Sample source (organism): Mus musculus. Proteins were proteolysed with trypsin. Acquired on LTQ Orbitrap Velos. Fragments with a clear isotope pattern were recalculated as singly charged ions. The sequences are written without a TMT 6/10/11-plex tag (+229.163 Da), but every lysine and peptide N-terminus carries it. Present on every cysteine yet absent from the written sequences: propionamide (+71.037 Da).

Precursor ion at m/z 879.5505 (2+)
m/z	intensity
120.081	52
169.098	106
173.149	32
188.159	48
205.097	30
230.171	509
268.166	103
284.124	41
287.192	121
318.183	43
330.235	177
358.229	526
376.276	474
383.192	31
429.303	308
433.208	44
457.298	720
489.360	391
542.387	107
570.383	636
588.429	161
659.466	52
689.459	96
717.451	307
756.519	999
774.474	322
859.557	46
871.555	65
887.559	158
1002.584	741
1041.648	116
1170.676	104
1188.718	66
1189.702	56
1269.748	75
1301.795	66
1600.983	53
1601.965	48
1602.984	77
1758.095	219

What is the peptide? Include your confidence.
GAVLFGLDPAVIK (confident, 99%)

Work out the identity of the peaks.
376.276 [y1], 489.360 [y2], 588.429 [y3], 659.466 [y4], 756.519 [y5], 871.555 [y6], 1041.648 [y8], 1188.718 [y9], 1301.795 [y10], 287.192 [b1], 358.229 [b2], 457.298 [b3], 570.383 [b4], 717.451 [b5], 774.474 [b6], 887.559 [b7], 1002.584 [b8], 1170.676 [b10], 1269.748 [b11], 330.235 [a2], 429.303 [a3], 542.387 [a4], 689.459 [a5], 859.557 [a7], 1758.095 [precursor], 169.098 [PA internal], 205.097 [FG internal], 268.166 [PAV internal], 284.124 [DPA internal], 318.183 [LFG internal], 383.192 [GLDP internal], 433.208 [FGLD internal], 120.081 [imm F], 230.171 [whole tag]